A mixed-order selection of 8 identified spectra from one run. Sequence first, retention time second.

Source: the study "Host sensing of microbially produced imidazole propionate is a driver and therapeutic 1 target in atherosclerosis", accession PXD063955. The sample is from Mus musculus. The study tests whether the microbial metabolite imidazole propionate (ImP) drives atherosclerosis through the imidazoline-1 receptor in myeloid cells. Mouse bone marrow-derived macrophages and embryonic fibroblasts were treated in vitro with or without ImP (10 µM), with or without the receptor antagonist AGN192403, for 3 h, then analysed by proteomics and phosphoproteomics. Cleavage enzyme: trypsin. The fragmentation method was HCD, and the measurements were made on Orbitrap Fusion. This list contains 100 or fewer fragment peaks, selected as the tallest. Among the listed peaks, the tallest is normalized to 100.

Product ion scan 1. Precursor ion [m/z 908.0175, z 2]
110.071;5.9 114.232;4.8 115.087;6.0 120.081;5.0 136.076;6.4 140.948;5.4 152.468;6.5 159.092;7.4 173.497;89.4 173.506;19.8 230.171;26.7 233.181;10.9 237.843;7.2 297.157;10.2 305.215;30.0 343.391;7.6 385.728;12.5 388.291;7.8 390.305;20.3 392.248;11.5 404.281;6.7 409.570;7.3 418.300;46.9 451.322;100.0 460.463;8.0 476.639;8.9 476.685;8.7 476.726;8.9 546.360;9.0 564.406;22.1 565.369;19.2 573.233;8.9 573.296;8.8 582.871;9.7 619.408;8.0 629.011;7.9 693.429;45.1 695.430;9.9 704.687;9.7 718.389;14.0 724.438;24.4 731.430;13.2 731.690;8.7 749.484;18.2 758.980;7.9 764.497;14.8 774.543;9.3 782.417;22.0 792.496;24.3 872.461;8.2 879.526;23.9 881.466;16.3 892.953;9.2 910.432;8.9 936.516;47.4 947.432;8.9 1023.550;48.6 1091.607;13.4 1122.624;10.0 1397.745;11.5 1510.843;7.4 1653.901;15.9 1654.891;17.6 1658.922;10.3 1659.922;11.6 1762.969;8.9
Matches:
1. [+304.2071]-LFQVSPDC[+57.0215]LK[+304.2071] [almost certain]
Peak identities: 120.081 = imm(F), 305.215 = whole tag, 390.305 = a1, 418.300 = b1, 451.322 = y1, 564.406 = y2, 565.369 = b2, 693.429 = b3, 724.438 = y3, 764.497 = a4, 792.496 = b4, 879.526 = b5, 936.516 = y5, 1023.550 = y6, 1091.607 = b7, 1122.624 = y7, 1397.745 = y9
Retention time: 204.1 min

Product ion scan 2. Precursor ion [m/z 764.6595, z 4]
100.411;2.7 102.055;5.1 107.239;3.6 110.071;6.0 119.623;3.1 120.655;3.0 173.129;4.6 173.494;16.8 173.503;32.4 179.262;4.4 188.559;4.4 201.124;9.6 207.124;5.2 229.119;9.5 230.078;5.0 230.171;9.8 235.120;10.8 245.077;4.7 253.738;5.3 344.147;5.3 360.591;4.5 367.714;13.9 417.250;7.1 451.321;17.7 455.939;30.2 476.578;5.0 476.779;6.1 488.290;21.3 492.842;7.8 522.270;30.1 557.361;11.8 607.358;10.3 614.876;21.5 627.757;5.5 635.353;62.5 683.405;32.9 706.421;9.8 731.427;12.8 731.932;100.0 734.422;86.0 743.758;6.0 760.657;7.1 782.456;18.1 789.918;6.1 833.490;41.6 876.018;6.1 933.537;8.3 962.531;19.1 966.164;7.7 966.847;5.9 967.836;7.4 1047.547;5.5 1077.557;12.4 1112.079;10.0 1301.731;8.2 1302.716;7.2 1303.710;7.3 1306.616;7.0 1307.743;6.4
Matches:
1. [+304.2071]-GC[+57.0215]LVVEDNDSVTPHDETK[+304.2071]K[+304.2071] [almost certain]
Peak identities: 102.055 = imm(E), 110.071 = imm(H), 173.129 = int(VT-CO), 201.124 = int(VT), 207.124 = int(PH-CO), 229.119 = int(VE), 230.078 = int(DN), 235.120 = int(PH), 245.077 = int(ED), 344.147 = int(VED), 451.321 = y1, 455.939 = y6^3+, 488.290 = y7^3+, 492.842 = y3^2+, 522.270 = b2, 557.361 = y4^2+, 607.358 = a3, 614.876 = y5^2+, 635.353 = b3, 683.405 = y6^2+, 731.932 = y7^2+, 734.422 = b4, 782.456 = y8^2+, 833.490 = b5, 962.531 = b6, 1047.547 = y13^2+, 1077.557 = b7, 1112.079 = y14^2+
Retention time: 81.7 min

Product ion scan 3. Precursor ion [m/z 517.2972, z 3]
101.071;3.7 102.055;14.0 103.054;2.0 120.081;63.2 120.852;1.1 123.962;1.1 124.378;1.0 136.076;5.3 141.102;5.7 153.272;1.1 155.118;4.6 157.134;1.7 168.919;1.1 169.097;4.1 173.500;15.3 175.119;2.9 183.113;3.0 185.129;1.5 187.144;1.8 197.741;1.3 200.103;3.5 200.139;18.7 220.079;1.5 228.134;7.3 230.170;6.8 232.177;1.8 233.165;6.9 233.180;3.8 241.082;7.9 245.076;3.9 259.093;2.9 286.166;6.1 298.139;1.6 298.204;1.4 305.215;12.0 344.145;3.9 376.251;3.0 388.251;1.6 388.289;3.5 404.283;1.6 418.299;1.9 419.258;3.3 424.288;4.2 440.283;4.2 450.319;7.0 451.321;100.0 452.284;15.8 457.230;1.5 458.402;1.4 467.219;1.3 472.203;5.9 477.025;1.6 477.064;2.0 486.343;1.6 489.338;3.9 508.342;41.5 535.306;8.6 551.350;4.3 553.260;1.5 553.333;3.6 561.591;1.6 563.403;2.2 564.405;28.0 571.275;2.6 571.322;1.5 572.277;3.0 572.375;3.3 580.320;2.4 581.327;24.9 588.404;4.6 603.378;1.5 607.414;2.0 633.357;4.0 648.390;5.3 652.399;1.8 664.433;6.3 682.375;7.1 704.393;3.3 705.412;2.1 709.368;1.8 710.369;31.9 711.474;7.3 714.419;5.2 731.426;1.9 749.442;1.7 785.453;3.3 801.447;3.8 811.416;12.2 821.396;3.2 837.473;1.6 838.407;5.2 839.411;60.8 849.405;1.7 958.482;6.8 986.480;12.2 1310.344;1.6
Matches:
1. [+304.2071]-FEEEFIK[+304.2071] [almost certain]
Peak identities: 102.055 = imm(E), 120.081 = imm(F), 241.082 = int(EE-H2O), 259.093 = int(EE), 305.215 = whole tag, 424.288 = a1, 451.321 = y1, 452.284 = b1, 553.333 = a2, 564.405 = y2, 581.327 = b2, 682.375 = a3, 710.369 = b3, 711.474 = y3, 811.416 = a4, 821.396 = b4-H2O, 839.411 = b4, 958.482 = a5, 986.480 = b5
Retention time: 165.4 min

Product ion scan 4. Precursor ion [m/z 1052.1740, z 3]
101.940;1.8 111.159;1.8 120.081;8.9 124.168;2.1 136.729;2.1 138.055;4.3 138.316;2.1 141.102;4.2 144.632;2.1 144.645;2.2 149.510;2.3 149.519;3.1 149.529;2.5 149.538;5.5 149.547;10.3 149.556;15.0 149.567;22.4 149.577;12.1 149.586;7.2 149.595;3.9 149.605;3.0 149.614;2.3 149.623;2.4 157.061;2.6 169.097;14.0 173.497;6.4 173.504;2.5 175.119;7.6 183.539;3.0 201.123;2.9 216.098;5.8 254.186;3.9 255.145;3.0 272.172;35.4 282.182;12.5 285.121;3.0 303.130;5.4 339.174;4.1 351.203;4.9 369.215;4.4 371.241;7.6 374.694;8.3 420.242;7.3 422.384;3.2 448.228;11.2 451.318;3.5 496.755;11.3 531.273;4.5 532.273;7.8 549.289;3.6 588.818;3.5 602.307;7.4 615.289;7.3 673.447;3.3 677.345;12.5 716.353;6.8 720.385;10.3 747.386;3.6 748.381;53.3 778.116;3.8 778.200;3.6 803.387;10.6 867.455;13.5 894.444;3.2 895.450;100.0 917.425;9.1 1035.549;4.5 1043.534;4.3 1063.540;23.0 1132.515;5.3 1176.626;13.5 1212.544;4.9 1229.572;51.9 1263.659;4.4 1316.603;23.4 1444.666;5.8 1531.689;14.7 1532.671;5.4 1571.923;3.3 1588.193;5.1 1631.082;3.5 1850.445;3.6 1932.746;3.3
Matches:
1. [+304.2071]-DEQAFPALSSSSVSQSPSQNSNAC[+57.0215]VPR [almost certain]
Peak identities: 120.081 = imm(F), 141.102 = int(PA-CO), 169.097 = int(PA), 175.119 = y1, 201.123 = int(LS), 216.098 = int(SQ), 255.145 = y2-NH3, 272.172 = y2, 282.182 = int(PAL), 285.121 = int(SQS-H2O), 303.130 = int(SQS), 369.215 = int(PALS), 371.241 = y3, 420.242 = b1, 531.273 = y4, 549.289 = b2, 602.307 = y5, 615.289 = y11^2+, 677.345 = b3, 716.353 = y6, 720.385 = a4, 748.381 = b4, 803.387 = y7, 867.455 = a5, 895.450 = b5, 917.425 = y8, 1035.549 = a7, 1063.540 = b7, 1132.515 = y10, 1176.626 = b8, 1212.544 = y11-NH3, 1229.572 = y11, 1263.659 = b9, 1316.603 = y12, 1444.666 = y13, 1531.689 = y14
Retention time: 132.9 min

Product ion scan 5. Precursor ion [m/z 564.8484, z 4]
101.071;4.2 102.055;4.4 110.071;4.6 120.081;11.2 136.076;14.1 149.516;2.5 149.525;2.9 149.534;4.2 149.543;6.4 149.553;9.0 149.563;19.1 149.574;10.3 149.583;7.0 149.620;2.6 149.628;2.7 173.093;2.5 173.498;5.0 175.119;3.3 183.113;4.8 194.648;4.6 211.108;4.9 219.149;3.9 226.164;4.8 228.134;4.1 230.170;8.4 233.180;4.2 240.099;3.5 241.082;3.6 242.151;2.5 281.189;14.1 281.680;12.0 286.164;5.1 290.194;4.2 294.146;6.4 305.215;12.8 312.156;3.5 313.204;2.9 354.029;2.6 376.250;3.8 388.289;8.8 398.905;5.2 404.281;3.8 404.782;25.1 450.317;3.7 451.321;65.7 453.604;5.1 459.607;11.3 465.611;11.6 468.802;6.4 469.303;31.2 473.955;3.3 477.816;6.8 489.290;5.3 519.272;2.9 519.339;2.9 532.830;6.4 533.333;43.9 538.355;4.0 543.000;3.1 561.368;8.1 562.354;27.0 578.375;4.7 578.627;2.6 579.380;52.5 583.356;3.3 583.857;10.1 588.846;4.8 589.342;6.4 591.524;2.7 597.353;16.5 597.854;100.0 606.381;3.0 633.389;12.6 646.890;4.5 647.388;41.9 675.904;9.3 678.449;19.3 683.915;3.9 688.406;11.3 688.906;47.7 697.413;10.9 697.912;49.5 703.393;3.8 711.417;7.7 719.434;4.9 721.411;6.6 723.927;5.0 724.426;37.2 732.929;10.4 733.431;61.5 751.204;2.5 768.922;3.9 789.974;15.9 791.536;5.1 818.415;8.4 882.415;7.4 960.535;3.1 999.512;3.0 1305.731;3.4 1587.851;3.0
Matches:
1. [+304.2071]-AK[+304.2071]EQEVTALVQK[+304.2071] [almost certain]
Peak identities: 101.071 = imm(Q), 102.055 = imm(E), 173.093 = int(TA), 226.164 = y1^2+, 228.134 = int(VQ), 281.680 = y2-NH3^2+, 290.194 = y2^2+, 305.215 = whole tag, 376.250 = b1, 404.782 = b2^2+, 451.321 = y1, 469.303 = b3^2+, 533.333 = b4^2+, 561.368 = y2-H2O, 562.354 = y2-NH3, 579.380 = y2, 588.846 = b5-H2O^2+, 589.342 = b5-NH3^2+, 597.854 = b5^2+, 647.388 = b6^2+, 678.449 = y3, 688.906 = b7-H2O^2+, 697.912 = b7^2+, 724.426 = b8-H2O^2+, 733.431 = b8^2+, 789.974 = b9^2+, 791.536 = y4
Retention time: 116.1 min

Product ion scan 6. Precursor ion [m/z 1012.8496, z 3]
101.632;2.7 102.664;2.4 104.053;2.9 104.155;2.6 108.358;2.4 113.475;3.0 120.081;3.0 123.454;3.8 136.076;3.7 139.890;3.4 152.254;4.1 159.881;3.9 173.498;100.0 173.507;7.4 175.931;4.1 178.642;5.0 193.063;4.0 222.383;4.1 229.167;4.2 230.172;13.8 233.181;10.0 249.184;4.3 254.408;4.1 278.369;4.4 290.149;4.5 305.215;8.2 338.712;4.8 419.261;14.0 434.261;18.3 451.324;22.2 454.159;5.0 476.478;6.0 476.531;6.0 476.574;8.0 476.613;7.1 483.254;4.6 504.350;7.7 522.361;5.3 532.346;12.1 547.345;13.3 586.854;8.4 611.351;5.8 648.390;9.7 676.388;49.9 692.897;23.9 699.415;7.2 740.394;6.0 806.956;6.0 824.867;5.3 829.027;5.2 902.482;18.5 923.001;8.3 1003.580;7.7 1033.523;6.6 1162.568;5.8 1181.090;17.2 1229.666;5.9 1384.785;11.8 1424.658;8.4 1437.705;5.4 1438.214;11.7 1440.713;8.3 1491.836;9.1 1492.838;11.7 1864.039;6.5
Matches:
1. [+304.2071]-ELEPEMEFDVEPDK[+304.2071]EC[+57.0215]K[+304.2071] [almost certain]
Peak identities: 104.053 = imm(M), 120.081 = imm(F), 305.215 = whole tag, 434.261 = b1, 451.324 = y1, 547.345 = b2, 586.854 = y4^2+, 611.351 = y2, 648.390 = a3, 676.388 = b3, 692.897 = y6^2+, 740.394 = y3, 806.956 = y8^2+, 902.482 = b5, 1033.523 = b6, 1162.568 = b7, 1181.090 = y14^2+, 1384.785 = y6, 1424.658 = b9
Retention time: 181.2 min

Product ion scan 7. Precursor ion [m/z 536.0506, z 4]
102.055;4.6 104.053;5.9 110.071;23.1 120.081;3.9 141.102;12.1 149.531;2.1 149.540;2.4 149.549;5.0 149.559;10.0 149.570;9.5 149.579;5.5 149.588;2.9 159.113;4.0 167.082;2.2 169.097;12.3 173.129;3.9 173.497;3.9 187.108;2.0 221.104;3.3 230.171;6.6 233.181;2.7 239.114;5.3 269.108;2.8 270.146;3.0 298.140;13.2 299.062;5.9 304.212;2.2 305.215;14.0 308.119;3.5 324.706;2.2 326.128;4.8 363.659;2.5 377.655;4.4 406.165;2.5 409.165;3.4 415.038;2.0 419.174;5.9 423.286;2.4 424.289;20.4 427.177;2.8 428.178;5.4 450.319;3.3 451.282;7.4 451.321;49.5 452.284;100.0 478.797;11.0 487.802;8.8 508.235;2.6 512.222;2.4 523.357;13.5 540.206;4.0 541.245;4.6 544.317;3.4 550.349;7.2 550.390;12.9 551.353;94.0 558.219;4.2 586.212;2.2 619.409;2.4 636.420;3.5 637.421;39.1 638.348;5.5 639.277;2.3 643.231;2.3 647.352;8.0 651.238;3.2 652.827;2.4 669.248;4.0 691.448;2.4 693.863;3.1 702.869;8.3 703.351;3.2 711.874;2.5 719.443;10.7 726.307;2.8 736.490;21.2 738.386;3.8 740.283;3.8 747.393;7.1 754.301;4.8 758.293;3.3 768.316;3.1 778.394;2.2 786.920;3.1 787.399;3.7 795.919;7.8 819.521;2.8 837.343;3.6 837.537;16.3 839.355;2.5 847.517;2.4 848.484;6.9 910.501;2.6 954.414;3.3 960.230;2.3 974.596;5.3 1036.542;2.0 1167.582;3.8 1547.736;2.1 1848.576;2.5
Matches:
1. [+304.2071]-FVPAEMGMHTVSVK[+304.2071] [almost certain]
Peak identities: 102.055 = imm(E), 104.053 = imm(M), 110.071 = imm(H), 120.081 = imm(F), 141.102 = int(PA-CO), 159.113 = int(VS-CO), 169.097 = int(PA), 187.108 = int(VS), 221.104 = int(HT-H2O), 239.114 = int(HT), 269.108 = int(MH), 298.140 = int(PAE), 305.215 = whole tag, 326.128 = int(GMH), 424.289 = a1, 427.177 = int(GMHT), 451.321 = y1, 452.284 = b1, 478.797 = y6-H2O^2+, 487.802 = y6^2+, 523.357 = a2, 544.317 = y7-H2O^2+, 550.390 = y2, 551.353 = b2, 619.409 = y3-H2O, 637.421 = y3, 638.348 = y9-H2O^2+, 647.352 = y9^2+, 652.827 = b9^2+, 691.448 = a4, 702.869 = y10-H2O^2+, 703.351 = b10^2+, 711.874 = y10^2+, 719.443 = b4, 736.490 = y4, 738.386 = y11-H2O^2+, 747.393 = y11^2+, 786.920 = y12-H2O^2+, 787.399 = b12-H2O^2+, 795.919 = y12^2+, 819.521 = y5-H2O, 837.537 = y5, 848.484 = b5, 974.596 = y6, 1036.542 = b7, 1167.582 = b8
Retention time: 152.1 min

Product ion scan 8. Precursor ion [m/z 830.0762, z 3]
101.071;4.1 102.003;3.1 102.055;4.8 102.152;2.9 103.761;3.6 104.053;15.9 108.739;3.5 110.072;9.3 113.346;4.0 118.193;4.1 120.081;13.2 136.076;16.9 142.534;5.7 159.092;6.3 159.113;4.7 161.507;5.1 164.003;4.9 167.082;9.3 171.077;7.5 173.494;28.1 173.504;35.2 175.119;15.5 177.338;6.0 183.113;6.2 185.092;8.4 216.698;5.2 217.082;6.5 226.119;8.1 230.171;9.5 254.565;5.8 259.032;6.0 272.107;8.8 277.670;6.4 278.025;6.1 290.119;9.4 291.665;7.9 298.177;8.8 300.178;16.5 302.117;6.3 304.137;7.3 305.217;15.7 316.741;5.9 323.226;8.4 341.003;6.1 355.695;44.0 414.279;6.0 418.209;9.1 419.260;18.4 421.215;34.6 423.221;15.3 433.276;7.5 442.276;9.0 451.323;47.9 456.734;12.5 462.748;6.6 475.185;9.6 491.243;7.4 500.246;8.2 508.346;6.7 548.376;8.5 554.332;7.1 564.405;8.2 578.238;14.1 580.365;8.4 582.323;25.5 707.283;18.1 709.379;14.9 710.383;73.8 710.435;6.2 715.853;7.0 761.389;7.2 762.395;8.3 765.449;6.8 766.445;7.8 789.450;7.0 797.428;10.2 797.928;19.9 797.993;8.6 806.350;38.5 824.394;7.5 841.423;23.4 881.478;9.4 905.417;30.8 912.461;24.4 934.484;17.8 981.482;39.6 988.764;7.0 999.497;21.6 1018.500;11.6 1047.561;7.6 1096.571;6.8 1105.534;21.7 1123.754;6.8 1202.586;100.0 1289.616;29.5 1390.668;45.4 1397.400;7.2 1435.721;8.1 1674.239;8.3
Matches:
1. [+304.2071]-NYQMASVTSPSLVVEC[+57.0215]GGER [almost certain]
Peak identities: 101.071 = imm(Q), 102.055 = imm(E), 104.053 = imm(M), 136.076 = imm(Y), 167.082 = int(SP-H2O), 175.119 = y1, 185.092 = int(SP), 272.107 = int(MAS-H2O), 290.119 = int(MAS), 298.177 = int(PSL), 305.217 = whole tag, 418.209 = y4, 419.260 = b1, 554.332 = a2, 578.238 = y5, 582.323 = b2, 707.283 = y6, 710.383 = b3, 806.350 = y7, 841.423 = b4, 905.417 = y8, 912.461 = b5, 981.482 = b6-H2O, 999.497 = b6, 1018.500 = y9, 1105.534 = y10, 1202.586 = y11, 1289.616 = y12, 1390.668 = y13
Apparently also in the isolation window: [+304.2071]-QEEATALEEDSTDWEK[+304.2071]/3 at m/z 830.41, with 451.323 = y1, 580.365 = y2, 762.395 = b4, 766.445 = y3, 881.478 = y4, 934.484 = b6
Retention time: 155.5 min